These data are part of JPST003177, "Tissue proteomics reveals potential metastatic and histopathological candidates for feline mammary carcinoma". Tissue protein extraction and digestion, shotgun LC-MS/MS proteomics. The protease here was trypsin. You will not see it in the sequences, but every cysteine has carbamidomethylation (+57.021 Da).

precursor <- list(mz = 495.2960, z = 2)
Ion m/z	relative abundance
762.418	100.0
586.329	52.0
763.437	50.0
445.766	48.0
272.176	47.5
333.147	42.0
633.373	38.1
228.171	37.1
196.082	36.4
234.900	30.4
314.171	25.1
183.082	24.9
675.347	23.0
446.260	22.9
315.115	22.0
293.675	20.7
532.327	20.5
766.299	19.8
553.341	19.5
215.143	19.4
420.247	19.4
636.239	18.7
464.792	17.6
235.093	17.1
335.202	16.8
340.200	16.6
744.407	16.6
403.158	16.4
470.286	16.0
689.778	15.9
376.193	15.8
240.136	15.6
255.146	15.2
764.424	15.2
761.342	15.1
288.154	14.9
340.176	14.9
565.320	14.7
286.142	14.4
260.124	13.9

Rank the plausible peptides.
VKETIFPR
How sure: confident, 99%

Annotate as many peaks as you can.
228.171 = b2; 255.146 = y2-NH3; 272.176 = y2; 445.766 = y7++; 532.327 = y4; 553.341 = b5-H2O; 633.373 = y5; 744.407 = y6-H2O; 762.418 = y6

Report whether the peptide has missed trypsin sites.
The peptide has 1, after K2.

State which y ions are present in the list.
y2, y4, y5, y6 and y7.

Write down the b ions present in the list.
b2.

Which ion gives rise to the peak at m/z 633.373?
m/z 633.373 corresponds to y5, i.e. the last 5 residues (TIFPR), charge 1+.